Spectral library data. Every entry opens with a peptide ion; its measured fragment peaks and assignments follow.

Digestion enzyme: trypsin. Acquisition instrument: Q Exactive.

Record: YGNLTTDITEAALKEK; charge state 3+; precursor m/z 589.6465
102.056	5	immonium E
110.072	10	?
119.050	8	?
120.081	11	?
127.051	2	?
129.103	32	y1-H2O
130.087	9	y1-NH3
136.076	100	immonium Y
141.103	5	?
147.045	4	?
147.113	7	y1
148.076	6	?
155.119	9	?
157.097	4	?
157.134	3	?
159.076	1	?
165.103	3	?
169.134	3	?
172.072	10	int. GN
175.108	3	int. TT-CO
183.113	8	?
185.093	5	int. TT-H2O
187.144	3	int. LT-CO
189.088	1	int. TD-CO
193.097	10	a2
197.130	4	int. LT-H2O
199.072	1	int. TD-H2O
200.140	38	int. NL-CO
201.123	4	int. DI-CO
203.103	5	int. TT
204.135	10	?
213.087	2	int. TE-H2O
215.139	4	int. LT
217.083	4	int. TD
221.093	13	b2
228.135	7	int. NL
229.119	1	int. DI
231.097	7	int. TE
240.135	6	?
242.186	3	int. LK
258.146	6	y2-H2O
268.166	1	?
272.124	3	int. EAA
276.158	8	y2
284.126	1	int. TEA-H2O
284.161	1	?
296.135	1	?
300.119	4	?
302.135	4	int. TEA
312.156	1	int. TDI-H2O
318.133	5	?
330.168	1	int. TDI
335.135	14	b3
351.166	3	?
355.163	1	?
369.178	3	?
373.171	4	int. TEAA
385.209	1	int. EAAL
386.243	1	y3-H2O
388.256	3	?
404.252	12	y3
420.225	3	?
431.215	2	int. LTTD
443.711	1	?
468.241	1	?
486.257	3	?
513.302	3	?
514.233	1	?
517.337	10	y4
532.245	1	b5-NH3
543.271	2	?
569.305	2	?
571.264	4	?
585.269	2	?
642.347	1	?
656.311	3	?
659.410	14	y6
743.391	3	?
748.315	1	b7-NH3
765.341	2	b7
767.365	1	?
770.444	2	y7-H2O
776.394	2	?
788.461	6	y7
871.486	1	y8-H2O
889.496	24	y8
898.730	1	?
972.529	6	?
973.517	1	?
1002.578	3	y9
1117.611	4	y10
1119.601	1	?
1156.518	1	?
1218.646	2	y11
1319.694	5	y12
Match confidence: 99%